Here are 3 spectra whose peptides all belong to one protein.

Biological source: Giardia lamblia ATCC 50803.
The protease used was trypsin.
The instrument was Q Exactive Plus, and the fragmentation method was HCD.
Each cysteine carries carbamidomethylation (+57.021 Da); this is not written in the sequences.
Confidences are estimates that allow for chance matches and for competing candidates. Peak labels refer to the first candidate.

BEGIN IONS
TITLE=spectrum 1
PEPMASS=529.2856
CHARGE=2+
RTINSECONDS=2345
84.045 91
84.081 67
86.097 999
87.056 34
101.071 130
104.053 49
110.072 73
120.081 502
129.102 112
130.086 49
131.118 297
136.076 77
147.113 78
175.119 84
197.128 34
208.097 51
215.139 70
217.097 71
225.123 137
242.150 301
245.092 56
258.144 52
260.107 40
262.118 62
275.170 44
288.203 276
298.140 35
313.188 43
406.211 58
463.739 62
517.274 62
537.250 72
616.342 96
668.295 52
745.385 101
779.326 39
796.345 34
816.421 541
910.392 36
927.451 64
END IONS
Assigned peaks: 175.119: y1 +R | 288.203: y2 +L | 517.274: y4 +ND | 616.342: y5 +V | 745.385: y6 +E | 816.421: y7 +A | 242.150: b2 +LQ | 313.188: b3 +A | 927.451: y8-NH3 | 463.739: y8-H2O++ | 225.123: b2-NH3 | 84.045: immonium E-H2O | 86.097: immonium L/I | 87.056: immonium N | 101.071: immonium Q
Top candidate: LQAEVNDLR
Match probability: 99%

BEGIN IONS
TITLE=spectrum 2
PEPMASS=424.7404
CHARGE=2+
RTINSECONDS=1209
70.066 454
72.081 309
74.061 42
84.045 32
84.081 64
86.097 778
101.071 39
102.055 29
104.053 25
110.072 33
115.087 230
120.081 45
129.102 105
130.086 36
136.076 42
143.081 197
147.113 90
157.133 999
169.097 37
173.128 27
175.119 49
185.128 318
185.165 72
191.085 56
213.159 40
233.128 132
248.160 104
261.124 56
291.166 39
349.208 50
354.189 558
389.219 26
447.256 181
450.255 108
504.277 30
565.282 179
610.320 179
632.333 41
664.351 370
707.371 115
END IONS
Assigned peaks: 147.113: y1 +K | 248.160: y2 +T | 349.208: y3 +T | 450.255: y4 +T | 565.282: y5 +D | 664.351: y6 +V | 389.219: y7++ +L | 185.128: b2 +AL | 129.102: y1-H2O | 130.086: y1-NH3 | 157.133: a2 | 185.165: internal-LV-CO | 213.159: internal-LV | 72.081: immonium V | 74.061: immonium T | 84.081: immonium K-NH3 | 86.097: immonium L/I
Top candidate: ALVDTTTK
Match probability: 99%

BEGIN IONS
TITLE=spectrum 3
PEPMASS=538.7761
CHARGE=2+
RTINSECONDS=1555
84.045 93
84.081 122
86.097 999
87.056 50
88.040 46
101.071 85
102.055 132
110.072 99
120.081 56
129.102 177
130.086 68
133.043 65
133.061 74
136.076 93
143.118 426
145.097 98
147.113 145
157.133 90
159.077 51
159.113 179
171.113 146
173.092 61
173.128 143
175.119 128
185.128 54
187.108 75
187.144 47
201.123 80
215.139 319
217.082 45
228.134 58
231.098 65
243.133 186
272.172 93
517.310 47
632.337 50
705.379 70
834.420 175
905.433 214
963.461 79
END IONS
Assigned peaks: 147.113: y1 +K | 705.379: y6 | 834.420: y7 +E | 963.461: y8 +E | 243.133: b2 +LE | 129.102: y1-H2O | 130.086: y1-NH3 | 215.139: a2 | 84.045: immonium E-H2O | 84.081: immonium K-NH3 | 86.097: immonium L/I | 101.071: immonium Q | 102.055: immonium E
Top candidate: LEETEQSLK
Match probability: 99%

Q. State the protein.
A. Ankyrin repeat protein 1 (GL50803_009720, A8B5M0, Giardia intestinalis).

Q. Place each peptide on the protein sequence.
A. LQAEVNDLR (294-302), LEETEQSLK (368-376), ALVDTTTK (672-679).

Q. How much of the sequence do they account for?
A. 26 of 1024 residues covered (3%).